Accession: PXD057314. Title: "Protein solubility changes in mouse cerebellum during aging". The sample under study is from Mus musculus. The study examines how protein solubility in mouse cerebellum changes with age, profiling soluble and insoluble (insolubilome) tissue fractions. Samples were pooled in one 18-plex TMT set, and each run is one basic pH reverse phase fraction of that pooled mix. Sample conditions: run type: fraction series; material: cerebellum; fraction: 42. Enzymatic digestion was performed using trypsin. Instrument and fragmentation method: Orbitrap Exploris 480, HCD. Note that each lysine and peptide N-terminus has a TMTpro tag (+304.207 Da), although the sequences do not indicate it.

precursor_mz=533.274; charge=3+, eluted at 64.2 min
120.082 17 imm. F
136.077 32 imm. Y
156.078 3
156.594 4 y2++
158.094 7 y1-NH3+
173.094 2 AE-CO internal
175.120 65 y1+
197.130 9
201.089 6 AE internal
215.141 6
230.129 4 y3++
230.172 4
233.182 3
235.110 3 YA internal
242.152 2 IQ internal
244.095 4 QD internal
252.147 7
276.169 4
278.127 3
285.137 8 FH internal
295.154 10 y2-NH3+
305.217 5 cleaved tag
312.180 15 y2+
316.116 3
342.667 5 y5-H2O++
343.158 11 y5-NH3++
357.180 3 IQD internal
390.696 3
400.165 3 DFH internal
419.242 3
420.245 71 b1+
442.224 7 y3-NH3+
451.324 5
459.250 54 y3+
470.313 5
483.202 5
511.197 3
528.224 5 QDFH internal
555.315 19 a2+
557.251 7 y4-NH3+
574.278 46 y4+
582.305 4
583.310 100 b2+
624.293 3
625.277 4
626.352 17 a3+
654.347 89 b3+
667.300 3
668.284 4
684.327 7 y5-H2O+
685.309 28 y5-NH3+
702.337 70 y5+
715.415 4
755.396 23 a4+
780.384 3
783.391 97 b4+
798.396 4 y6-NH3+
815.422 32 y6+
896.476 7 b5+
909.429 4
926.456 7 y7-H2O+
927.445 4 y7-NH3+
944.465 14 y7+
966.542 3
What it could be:
1) DYAEIQDFHR	0.99
Share of listed intensity explained: 90%
Protein's organism: Mus musculus
Observed mass: 1596.800 Da
Residues whose order the peaks leave open: none